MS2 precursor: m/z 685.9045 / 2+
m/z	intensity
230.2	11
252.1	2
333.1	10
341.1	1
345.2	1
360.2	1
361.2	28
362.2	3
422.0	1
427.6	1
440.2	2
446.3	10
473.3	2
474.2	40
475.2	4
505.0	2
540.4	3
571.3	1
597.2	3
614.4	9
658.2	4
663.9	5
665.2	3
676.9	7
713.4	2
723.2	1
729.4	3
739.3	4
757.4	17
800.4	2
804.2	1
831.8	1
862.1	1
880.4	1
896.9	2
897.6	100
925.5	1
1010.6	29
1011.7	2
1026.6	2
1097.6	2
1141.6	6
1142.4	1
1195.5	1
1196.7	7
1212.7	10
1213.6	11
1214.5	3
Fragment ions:
345.2 y3 +AVR
614.4 y6 +PAT
713.4 y7 +V
800.4 y8 +S
897.6 y9 +P
1010.6 y10 +L
361.2 b1 +(tmt)-M
474.2 b2 +L
571.3 b3 +P
658.2 b4 +S
757.4 b5 +V
925.5 b7 +PA
1026.6 b8 +T
1097.6 b9 +A
1196.7 b10 +V
597.2 y6-NH3
440.2 y9-H2O++
739.3 b5-H2O
333.1 a1
729.4 a5
446.3 y4 or a2
676.9 prec-H2O++
362.2 b1 M+1
475.2 b2 M+1
1011.7 y10 M+1
Match: (tmt)-MLPSVPATAVR - confident
Formula: C58[13C]4H108N15[15N]O16S
Calculated monoisotopic mass: 1369.7954 Da
Intensity explained: 80%
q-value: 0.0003
Protein: Zinc finger MYM-type protein 4 (ZMYM4, Q5VZL5)
Position in protein: 328-338
Order not fixed by the main ion series: P6-A7

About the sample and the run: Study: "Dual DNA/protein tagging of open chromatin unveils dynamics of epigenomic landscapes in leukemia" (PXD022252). Species sampled: Homo sapiens. Digestion of the proteins employed trypsin. Recorded with CID fragmentation (instrument: LTQ Orbitrap). Low-resolution MS/MS; allow 0.5 m/z on fragment masses.